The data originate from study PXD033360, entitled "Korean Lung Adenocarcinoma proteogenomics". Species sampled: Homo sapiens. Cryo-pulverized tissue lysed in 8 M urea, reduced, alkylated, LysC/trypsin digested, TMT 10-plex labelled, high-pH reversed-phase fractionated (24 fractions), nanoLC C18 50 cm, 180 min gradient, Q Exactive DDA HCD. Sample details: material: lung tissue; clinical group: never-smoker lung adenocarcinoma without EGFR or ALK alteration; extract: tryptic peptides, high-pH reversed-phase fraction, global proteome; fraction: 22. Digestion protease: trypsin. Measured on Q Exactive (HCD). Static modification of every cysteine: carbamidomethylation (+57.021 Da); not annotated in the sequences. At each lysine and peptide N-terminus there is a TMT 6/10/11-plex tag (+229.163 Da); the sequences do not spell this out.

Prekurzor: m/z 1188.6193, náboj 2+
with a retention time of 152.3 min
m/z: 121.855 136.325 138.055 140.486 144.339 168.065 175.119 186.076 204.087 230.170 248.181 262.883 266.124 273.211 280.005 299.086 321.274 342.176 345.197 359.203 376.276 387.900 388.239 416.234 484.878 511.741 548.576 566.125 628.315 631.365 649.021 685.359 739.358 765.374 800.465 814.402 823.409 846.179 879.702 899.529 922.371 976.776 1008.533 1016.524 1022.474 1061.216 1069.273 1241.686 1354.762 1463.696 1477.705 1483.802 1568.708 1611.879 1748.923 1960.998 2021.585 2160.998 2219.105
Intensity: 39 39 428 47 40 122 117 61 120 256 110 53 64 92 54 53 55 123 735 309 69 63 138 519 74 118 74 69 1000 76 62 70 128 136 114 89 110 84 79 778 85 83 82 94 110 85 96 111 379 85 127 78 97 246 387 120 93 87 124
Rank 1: DAPDHQELNLDVSLQLPSR (99%)
PTMs: only the fixed ones
Precursor mass error: -1.8 ppm
Share of listed intensity explained: 66%
Bonds covered: 11 of 18
Peak annotations:
| m/z | ion |
|---|---|
| 175.119 | y1 |
| 359.203 | y3 |
| 800.465 | y7 |
| 899.529 | y8 |
| 1241.686 | y11 |
| 1354.762 | y12 |
| 1483.802 | y13 |
| 1611.879 | y14 |
| 1748.923 | y15 |
| 1960.998 | y17 |
| 1016.524 | y18++ |
| 345.197 | b1 |
| 416.234 | b2 |
| 628.315 | b4 |
| 765.374 | b5 |
| 1022.474 | b7 |
| 1477.705 | b11 |
| 739.358 | b11++ |
| 342.176 | y3-NH3 |
| 823.409 | b13-H2O++ |
| 388.239 | a2 |
| 266.124 | HQ internal |
| 230.170 | intact tag |